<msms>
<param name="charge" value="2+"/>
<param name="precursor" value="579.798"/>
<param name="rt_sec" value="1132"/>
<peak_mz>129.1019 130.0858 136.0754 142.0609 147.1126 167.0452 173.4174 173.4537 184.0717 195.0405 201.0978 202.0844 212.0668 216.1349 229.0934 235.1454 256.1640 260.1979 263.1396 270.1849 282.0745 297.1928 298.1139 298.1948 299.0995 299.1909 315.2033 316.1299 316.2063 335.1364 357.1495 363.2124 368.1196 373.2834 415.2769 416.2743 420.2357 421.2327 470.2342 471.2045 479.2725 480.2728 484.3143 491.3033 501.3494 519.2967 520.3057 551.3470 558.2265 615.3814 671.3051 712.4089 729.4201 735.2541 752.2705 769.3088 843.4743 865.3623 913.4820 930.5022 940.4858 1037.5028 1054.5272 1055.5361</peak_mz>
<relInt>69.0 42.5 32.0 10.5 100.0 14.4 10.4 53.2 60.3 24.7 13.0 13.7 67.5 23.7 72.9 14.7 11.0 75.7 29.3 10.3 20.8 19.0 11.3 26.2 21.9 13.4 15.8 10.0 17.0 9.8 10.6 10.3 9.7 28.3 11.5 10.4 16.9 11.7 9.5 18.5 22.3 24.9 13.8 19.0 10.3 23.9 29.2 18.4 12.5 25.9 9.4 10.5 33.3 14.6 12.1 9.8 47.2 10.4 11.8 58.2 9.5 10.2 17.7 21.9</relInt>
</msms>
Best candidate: NNSNNNQIIK (confidence 0.99)
Mods: none | Molecular formula: C46H79N17O18 | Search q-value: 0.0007 | Source protein: MORN repeat protein (HMPREF0397_0213, D5RAH8) | Protein positions: 24-33 | Residues whose order the peaks leave open: none
Ion assignments:
147.1126	y1
260.1979	y2
229.0934	b2
129.1019	y1-H2O
212.0668	b2-NH3
184.0717	int. NS-H2O
930.5022	y8
843.4743	y7
130.0858	y1-NH3
729.4201	y6
373.2834	y3
615.3814	y5
299.0995	b3-NH3
484.3143	y4-NH3
202.0844	int. NS
201.0978	a2
913.4820	y8-NH3
298.1139	b3-H2O
712.4089	y6-NH3
501.3494	y4
316.1299	b3
470.2342	int. NNQI

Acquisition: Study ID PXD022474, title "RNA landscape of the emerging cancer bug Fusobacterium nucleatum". Organism of origin: Fusobacterium nucleatum subsp. nucleatum ATCC 23726. The sample: strain: ATCC 23726. Proteins were proteolysed with trypsin. The mass spectrometer used was Orbitrap Fusion, with HCD as the fragmentation method.